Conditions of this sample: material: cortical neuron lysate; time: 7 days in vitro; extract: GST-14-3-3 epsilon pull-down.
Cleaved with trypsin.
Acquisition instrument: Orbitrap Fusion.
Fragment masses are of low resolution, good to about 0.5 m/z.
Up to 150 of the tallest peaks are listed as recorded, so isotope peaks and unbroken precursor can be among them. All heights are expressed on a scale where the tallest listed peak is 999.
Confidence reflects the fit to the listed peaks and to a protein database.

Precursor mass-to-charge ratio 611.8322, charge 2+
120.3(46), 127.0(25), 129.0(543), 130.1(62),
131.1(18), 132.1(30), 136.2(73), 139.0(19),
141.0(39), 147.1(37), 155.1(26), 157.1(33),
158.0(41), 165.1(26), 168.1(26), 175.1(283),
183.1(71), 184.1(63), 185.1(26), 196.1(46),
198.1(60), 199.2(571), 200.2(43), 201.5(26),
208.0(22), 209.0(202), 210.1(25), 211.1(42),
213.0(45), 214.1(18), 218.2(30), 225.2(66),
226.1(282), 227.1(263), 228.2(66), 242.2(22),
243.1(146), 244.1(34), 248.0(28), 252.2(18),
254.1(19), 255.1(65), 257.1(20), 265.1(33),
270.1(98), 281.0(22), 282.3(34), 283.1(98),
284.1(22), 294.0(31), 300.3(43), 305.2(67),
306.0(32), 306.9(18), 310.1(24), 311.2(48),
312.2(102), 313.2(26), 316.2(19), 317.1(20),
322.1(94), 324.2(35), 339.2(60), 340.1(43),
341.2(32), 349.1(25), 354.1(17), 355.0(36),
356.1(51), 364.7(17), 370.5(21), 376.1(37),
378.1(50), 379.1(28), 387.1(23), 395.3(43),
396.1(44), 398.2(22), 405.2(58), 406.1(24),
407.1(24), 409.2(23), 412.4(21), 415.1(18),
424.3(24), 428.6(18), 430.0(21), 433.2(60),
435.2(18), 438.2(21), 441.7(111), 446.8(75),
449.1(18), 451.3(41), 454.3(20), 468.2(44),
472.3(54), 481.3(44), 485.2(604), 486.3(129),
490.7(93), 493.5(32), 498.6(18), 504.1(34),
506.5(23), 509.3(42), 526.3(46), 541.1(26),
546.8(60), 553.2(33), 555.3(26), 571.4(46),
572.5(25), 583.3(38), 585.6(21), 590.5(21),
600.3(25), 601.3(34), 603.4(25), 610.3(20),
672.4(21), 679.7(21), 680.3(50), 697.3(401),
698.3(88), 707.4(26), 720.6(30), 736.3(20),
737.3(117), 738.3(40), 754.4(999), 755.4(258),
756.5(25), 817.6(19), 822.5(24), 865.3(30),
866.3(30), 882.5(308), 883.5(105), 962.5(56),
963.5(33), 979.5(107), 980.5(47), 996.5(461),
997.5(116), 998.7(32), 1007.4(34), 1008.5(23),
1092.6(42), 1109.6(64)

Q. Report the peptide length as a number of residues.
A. 10 residues.

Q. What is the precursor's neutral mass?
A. Evaluating 2 × (m/z − 1.00728) gives 1221.650 Da.

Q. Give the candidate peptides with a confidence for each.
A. ILNKGPDYFR
Confidence: high, 99%

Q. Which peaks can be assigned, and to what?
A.
imm. Y	136.2
y1-H2O	157.1
y1	175.1
a2	199.2
b2-H2O	209.0
b2	227.1
b6++	312.2
y2	322.1
b3-NH3	324.2
y7++	441.7
b4-H2O	451.3
y3-NH3	468.2
y3	485.2
y3 isotope	486.3
b5-NH3	509.3
b5	526.3
y4-NH3	583.3
y4	600.3
y5-NH3	680.3
y5	697.3
y5 isotope	698.3
y6-NH3	737.3
y6-NH3 isotope	738.3
y6	754.4
y6 isotope	755.4
y7	882.5
y8-NH3	979.5
y8-NH3 isotope	980.5
y8	996.5
y8 isotope	997.5
y9-NH3	1092.6
y9	1109.6